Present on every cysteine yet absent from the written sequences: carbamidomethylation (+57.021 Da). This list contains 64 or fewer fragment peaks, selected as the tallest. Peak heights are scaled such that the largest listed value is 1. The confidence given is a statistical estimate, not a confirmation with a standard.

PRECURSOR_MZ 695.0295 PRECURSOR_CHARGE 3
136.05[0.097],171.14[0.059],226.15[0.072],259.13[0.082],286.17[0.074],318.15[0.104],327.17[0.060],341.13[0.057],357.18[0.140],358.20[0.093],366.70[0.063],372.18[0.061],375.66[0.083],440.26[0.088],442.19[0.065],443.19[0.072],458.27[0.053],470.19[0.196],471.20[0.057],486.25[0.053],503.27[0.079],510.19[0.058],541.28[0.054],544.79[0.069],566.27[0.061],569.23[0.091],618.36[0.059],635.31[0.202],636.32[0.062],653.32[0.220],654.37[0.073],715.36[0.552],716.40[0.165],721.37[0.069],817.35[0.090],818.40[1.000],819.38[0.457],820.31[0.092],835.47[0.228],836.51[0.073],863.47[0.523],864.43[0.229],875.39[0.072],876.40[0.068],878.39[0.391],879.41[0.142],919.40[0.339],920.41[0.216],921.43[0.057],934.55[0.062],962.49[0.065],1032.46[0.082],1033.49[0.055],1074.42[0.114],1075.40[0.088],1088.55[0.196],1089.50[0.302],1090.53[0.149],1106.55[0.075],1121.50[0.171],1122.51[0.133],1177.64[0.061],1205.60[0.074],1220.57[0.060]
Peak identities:
* 503.27 = y4
* 618.36 = y5 +D
* 715.36 = y6 +P
* 878.39 = y7 +Y
* 1121.50 = y10 +GSV
* 1220.57 = y11 +V
* 566.27 = b5
* 653.32 = b6 +S
* 375.66 = b7(2+) +P
* 863.47 = b8 +I
* 962.49 = b9 +V
* 510.19 = b10(2+) +G
* 1106.55 = b11 +S
* 1205.60 = b12 +V
* 919.40 = b17(2+)
* 357.18 = y3-H2O
* 486.25 = y4-NH3
* 635.31 = b6-H2O
* 1088.55 = b11-H2O
* 544.79 = b11-H2O(2+)
* 226.15 = a2
* 835.47 = a8
* 136.05 = immonium Y
* 654.37 = b6 iso1
* 716.40 = y6 iso1
* 864.43 = b8 iso1
* 879.41 = y7 iso1
* 1122.51 = y10 iso1
Peptide call: RPTPNSPIVGSVYPDQEVK
ID confidence: secure, 99%
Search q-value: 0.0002
From protein: Uncharacterized protein (Tery_3483, Q10YV1)
Location: 74-92
Organism: Trichodesmium erythraeum

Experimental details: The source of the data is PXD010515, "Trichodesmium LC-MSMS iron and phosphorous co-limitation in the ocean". Sample organism: Trichodesmium erythraeum IMS101. Protein digestion was performed with trypsin. MS instrument: Orbitrap Fusion. Fragment masses are of low resolution, good to about 0.5 m/z.